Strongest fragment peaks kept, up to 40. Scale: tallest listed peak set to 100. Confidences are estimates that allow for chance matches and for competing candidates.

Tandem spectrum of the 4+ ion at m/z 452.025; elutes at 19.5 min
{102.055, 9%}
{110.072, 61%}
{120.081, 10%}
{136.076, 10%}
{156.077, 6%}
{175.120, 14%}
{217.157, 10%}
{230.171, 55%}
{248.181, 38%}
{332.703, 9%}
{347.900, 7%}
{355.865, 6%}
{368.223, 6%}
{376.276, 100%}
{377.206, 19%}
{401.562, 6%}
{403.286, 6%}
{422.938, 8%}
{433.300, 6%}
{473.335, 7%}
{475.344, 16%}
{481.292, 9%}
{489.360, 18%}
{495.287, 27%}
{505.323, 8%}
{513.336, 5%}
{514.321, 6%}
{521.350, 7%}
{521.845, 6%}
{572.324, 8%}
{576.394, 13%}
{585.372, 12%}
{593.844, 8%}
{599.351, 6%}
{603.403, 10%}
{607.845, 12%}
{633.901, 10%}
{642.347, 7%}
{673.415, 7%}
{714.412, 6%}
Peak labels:
102.055  Imm-E
230.171  tag ion
376.276  y1
505.323  y2
514.321  b3
673.415  y4
Interpretation: [+229.1629]-NIGSSSK[+229.1629]PAEK[+229.1629] [fairly high]
Modified residues: a TMT 6/10/11-plex tag on the N-terminus, a TMT 6/10/11-plex tag on K7 and a TMT 6/10/11-plex tag on K11
Chemical formula: C70[13C]12H140N17[15N]3O24
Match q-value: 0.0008
Order not shown by the fragments: N1-G3, S4-K7, P8-A9

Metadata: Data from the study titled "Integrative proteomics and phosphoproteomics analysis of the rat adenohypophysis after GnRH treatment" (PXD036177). The sample material stems from Rattus norvegicus. The study asks how gonadotropin-releasing hormone (GnRH) stimulation changes protein abundance and protein phosphorylation in the rat adenohypophysis, in relation to FSH synthesis and secretion. Male rats received a GnRH analog (gonadorelin) or served as negative controls, three pooled replicates per group. Samples were TMT-labelled, combined, fractionated by high-pH HPLC and analysed for the proteome and an IMAC-enriched phosphoproteome. Conditions of this sample: material: adenohypophysis; multiplexed conditions: negative control and GnRH (gonadorelin) treated. Protease used: trypsin. MS2 spectra: HCD, acquired on Q Exactive HF.